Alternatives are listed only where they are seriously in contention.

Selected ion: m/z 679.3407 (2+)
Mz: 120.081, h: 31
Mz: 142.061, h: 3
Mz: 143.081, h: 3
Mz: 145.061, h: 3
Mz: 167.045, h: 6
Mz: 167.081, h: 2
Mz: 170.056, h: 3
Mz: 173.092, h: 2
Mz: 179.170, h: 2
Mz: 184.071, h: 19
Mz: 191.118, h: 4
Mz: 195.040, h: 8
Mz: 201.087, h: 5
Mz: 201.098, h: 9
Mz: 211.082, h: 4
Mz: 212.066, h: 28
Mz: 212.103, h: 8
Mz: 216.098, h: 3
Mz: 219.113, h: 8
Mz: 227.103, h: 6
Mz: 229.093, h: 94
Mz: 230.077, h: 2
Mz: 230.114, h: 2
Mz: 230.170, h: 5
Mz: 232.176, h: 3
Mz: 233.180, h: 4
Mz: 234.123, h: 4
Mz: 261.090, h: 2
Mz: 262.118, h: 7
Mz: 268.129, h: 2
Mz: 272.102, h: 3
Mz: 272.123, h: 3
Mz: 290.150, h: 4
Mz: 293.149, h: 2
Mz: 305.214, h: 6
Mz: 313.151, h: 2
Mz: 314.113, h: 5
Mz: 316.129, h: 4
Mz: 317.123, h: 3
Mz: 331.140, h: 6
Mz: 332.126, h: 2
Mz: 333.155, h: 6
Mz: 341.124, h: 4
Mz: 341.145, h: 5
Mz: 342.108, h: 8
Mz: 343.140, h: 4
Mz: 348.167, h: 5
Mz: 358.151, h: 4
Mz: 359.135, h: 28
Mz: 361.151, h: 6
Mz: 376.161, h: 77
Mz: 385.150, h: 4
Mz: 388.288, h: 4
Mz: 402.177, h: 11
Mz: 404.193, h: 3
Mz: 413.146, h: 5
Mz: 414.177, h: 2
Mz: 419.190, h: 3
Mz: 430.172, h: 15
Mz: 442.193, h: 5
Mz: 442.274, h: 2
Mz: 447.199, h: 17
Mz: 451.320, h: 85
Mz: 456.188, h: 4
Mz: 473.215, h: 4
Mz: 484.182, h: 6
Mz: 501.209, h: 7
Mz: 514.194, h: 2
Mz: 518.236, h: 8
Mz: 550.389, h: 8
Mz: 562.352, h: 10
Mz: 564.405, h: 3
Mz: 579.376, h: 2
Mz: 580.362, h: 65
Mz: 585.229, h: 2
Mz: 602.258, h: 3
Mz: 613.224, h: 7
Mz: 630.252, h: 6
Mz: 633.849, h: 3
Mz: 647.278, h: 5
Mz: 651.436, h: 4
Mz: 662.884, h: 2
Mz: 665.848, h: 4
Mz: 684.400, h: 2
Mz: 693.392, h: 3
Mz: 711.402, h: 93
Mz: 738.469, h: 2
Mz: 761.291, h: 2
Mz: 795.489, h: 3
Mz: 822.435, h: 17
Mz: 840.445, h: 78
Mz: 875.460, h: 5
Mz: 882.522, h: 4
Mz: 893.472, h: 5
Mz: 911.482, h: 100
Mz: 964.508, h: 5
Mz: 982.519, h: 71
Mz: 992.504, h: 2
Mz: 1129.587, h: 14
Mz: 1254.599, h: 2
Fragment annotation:
y_1: 451.320
y_2: 580.362
y_3: 711.402
y_4: 840.445
y_5: 911.482
y_6: 982.519
y_7: 1129.587
b_2: 229.093
b_3: 376.161
b_4: 447.199
b_5: 518.236
b_6: 647.278
y_2-H2O: 562.352
y_3-H2O: 693.392
y_4-H2O: 822.435
y_5-H2O: 893.472
y_6-H2O: 964.508
b_2-H2O: 211.082
b_2-NH3: 212.066
b_3-H2O: 358.151
b_3-NH3: 359.135
b_4-NH3: 430.172
b_5-NH3: 501.209
b_6-NH3: 630.252
b_7-NH3: 761.291
a_2: 201.098
a_3: 348.167
AA internal: 143.081
AE-CO internal: 173.092
FA-CO internal: 191.118
AE internal: 201.087
FA internal: 219.113
NF-CO internal: 234.123
EM internal: 261.090
NF internal: 262.118
AAE internal: 272.123
FAA internal: 290.150
AEM internal: 332.126
NFA internal: 333.155
NFAA internal: 404.193
FAAE internal: 419.190
Imm-F: 120.081
intact tag: 305.214
Suggested sequence: NNFAAEMEK(+304.21)
Certainty: 0.99
Modified residues: a TMTpro tag on K9
Elemental formula: C52[13C]7H93N13[15N]2O19S
Precursor mass error: +0.0 ppm
Share of listed intensity explained: 80%
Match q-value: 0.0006
From protein: Serine/threonine-protein kinase TAO1 (Taok1, Q5F2E8)
Observed mass: 1356.667 Da
Order not fixed by the main ion series: none

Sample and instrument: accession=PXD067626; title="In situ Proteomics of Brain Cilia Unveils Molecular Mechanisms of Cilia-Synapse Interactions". The sample under study is from Mus musculus. Experimental condition: extract: streptavidin-enriched biotinylated proteins; fraction: fraction 2. Proteolytic enzyme: trypsin. Fragmentation was carried out by HCD.